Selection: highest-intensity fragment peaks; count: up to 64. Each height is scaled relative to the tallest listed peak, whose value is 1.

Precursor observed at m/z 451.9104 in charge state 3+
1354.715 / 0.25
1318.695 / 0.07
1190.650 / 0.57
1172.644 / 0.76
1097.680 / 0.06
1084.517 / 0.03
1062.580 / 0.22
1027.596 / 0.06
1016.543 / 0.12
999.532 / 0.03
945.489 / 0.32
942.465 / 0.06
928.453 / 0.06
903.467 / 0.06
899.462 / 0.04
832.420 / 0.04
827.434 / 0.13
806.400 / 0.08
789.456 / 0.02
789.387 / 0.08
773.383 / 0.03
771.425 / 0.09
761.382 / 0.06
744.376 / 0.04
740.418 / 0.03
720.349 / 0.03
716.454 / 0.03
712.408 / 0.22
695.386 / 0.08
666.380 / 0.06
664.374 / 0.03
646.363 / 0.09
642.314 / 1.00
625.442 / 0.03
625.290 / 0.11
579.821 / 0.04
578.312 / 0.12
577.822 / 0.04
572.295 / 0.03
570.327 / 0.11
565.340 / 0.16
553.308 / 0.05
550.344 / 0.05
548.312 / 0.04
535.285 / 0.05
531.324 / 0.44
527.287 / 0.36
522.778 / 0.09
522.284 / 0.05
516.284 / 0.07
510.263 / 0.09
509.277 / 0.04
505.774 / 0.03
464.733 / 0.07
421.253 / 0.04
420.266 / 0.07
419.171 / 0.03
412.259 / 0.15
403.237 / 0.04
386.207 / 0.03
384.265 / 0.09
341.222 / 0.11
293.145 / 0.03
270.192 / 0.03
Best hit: RLAADDFRVKY (confidence 99%)
Mods: none
Precursor error: -7.9 ppm
Intensity explained: 58%
Cleavages seen: 9 of 10
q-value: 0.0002
Observed mass: 1352.709 Da
Annotation: 270.192 b2, 293.145 y2-NH3, 341.222 b3, 384.265 a4, 403.237 int FRV, 412.259 b4, 464.733 b8-NH3 2+, 509.277 b5-H2O, 510.263 b5-NH3, 522.778 b9 2+, 527.287 b5, 548.312 y4-NH3, 565.340 y4, 577.822 b10-H2O 2+, 578.312 b10-NH3 2+, 625.290 b6-NH3, 642.314 b6, 695.386 y5-NH3, 712.408 y5, 761.382 a7, 789.387 b7, 827.434 y6, 928.453 b8-NH3, 942.465 y7, 945.489 b8, 1084.517 y9, 1172.644 b10

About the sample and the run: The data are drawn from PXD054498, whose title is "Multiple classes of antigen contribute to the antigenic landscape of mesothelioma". Species: Homo sapiens. The study maps the HLA class I immunopeptidome of mesothelioma to find candidate vaccine antigens such as cancer-testis antigens, endogenous retrovirus peptides and modified peptides. This deposit holds four pleural effusion cell samples, one per patient with epithelioid mesothelioma, each analysed once; there is no control group. Pleural effusion cells lysed; HLA class I complexes immunoprecipitated with W6/32 on Protein A resin, eluted with 10% acetic acid, filtered through a 5 kDa cutoff; Evosep One Whisper 20 SPD, timsTOF Pro 2 DDA with iRT peptides. Recorded for this sample: material: pleural effusion cells; clinical group: epithelioid malignant pleural mesothelioma; extract: HLA class I peptides (W6/32 immunoprecipitation). Take into account that no protease digestion was applied to these peptides. Instrument | Bruker Daltonics timsTOF series.